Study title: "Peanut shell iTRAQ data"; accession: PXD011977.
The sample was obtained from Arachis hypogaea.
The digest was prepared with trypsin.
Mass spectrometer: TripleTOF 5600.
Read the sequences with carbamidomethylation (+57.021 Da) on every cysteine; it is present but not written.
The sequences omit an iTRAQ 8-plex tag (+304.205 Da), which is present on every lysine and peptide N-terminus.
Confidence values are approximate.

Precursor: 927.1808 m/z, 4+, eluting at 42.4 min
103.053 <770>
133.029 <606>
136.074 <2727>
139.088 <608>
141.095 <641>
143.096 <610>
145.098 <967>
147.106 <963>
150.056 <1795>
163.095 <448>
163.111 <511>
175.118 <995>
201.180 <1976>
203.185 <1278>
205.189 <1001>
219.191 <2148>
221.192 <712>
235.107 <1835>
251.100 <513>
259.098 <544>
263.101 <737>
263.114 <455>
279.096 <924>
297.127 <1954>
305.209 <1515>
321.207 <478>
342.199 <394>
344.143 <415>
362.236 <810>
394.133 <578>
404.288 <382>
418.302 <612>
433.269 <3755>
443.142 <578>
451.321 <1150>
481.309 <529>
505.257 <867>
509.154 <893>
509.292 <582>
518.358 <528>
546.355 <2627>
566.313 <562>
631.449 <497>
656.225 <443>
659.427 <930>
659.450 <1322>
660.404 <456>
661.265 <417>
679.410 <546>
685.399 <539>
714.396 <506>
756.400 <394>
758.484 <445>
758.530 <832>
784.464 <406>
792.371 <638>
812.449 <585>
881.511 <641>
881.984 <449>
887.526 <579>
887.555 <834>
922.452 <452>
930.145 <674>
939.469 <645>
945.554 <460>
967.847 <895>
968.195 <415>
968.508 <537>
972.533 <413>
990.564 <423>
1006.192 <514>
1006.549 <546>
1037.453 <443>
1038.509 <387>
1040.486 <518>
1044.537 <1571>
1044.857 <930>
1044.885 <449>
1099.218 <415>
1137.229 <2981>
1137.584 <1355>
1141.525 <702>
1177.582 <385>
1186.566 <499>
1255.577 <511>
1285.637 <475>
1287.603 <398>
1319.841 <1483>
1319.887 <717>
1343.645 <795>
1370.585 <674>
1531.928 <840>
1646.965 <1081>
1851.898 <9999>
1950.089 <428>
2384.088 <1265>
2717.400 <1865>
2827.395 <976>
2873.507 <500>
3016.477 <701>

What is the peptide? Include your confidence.
QLIVEKPDDDFASSDRYEALDDYDFM (confidence 99%)

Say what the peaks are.
150.056 y1
297.127 y2
433.269 b1
546.355 b2
659.450 b3
887.555 b5
1319.841 b6
1531.928 b8
1646.965 b9
881.511 b10++
990.564 b12++
2717.400 b18
930.145 b19+++
967.847 b20+++
3016.477 b21
1006.192 b21+++
1044.537 b22+++
1137.229 b24+++
518.358 a2
631.449 a3
443.142 int(PDDD)
509.154 int(DDYD)
136.074 Imm-Y
Probably mixed in: GFGFVTFASEQAMR, charge 2, m/z 926.45; its peaks: y1 175.118, y4 505.257, y7 792.371, y9 1040.486, y12 1343.645